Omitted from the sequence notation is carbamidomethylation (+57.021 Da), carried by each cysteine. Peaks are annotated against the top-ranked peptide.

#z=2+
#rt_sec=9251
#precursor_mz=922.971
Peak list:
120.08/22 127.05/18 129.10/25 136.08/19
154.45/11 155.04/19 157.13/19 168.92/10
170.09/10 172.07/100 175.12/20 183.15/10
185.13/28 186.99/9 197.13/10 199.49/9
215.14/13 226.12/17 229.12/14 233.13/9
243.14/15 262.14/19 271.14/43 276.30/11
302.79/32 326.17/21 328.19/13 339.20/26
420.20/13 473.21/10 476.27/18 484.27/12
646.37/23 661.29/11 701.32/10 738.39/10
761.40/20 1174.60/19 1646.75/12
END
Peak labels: 129.10 (y(1)-H2O) | 155.04 (b(2)-NH3) | 172.07 (b(2)) | 243.14 (a(3)) | 262.14 (y(2)) | 271.14 (b(3)) | 326.17 (internal LDP) | 328.19 (internal VLD) | 473.21 (internal PLDM[Oxidation]) | 476.27 (y(4)) | 646.37 (y(6)) | 701.32 (internal PLDM[Oxidation]ID) | 761.40 (y(7))
Peptide matches:
#1 GNVLDPLDM[Oxidation]IDGITLDK (90%)
Modifications: oxidation on M9
Chemical formula: C79H133N19O29S
Theoretical neutral mass: 1843.9237 Da
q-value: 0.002
Precursor neutral mass: 1843.927 Da
Order not shown by the fragments: G1-N2, L4-I10, G12-I13, T14-L15, D16-K17

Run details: Species listed for the study: Candida albicans and Proteus mirabilis HI4320. Sample conditions: strain: HI4320; medium: KBM cell culture medium; treatment: none (unconditioned medium); time: 5 h. The digesting enzyme was trypsin. Mass spectrometer: Q Exactive HF.